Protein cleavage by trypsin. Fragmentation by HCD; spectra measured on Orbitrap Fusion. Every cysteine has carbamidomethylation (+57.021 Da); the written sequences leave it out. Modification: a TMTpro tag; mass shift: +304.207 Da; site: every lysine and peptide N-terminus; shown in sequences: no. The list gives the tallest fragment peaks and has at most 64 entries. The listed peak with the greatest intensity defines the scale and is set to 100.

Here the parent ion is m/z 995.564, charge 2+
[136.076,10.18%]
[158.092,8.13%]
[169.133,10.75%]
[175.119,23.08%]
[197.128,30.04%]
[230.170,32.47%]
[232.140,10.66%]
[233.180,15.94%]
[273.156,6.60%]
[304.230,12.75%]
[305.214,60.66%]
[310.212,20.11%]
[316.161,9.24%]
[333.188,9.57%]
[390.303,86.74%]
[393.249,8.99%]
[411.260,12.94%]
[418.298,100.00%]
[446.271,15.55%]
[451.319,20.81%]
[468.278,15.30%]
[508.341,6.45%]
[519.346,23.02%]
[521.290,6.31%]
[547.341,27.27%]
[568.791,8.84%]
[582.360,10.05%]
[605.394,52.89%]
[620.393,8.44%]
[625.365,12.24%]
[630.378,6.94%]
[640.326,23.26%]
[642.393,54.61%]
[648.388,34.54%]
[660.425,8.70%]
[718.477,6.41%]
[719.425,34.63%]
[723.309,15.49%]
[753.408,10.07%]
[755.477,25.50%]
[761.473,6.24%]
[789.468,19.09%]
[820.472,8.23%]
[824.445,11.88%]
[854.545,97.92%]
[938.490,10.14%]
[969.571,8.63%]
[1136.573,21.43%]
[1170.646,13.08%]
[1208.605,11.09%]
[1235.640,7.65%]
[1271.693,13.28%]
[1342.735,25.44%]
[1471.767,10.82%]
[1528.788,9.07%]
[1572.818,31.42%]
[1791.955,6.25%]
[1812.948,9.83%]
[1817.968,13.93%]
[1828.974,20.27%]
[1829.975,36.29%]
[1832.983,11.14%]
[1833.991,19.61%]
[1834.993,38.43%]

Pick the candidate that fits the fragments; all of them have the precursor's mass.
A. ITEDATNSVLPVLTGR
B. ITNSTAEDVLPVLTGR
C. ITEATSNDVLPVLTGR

ITEATSNDVLPVLTGR (C). Match counts for b and y ions: 15 for A, 14 for B and 20 for C.

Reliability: near certain, 99%
Annotated peaks:
mz,ion
158.092,y1-NH3
169.133,internal-PV-CO
175.119,y1
197.128,internal-PV
232.140,y2
305.214,cleaved tag
310.212,internal-VLP
316.161,y3-NH3
333.188,y3
390.303,a1
411.260,internal-PVLT
418.298,b1
446.271,y4
468.278,internal-PVLTG
519.346,b2
620.393,a3
625.365,y6-NH3
630.378,b3-H2O
642.393,y6
648.388,b3
719.425,b4
755.477,y7
820.472,b5
854.545,y8
969.571,y9
1136.573,b8
1170.646,y11
1235.640,b9
1271.693,y12
1342.735,y13
1471.767,y14
1572.818,y15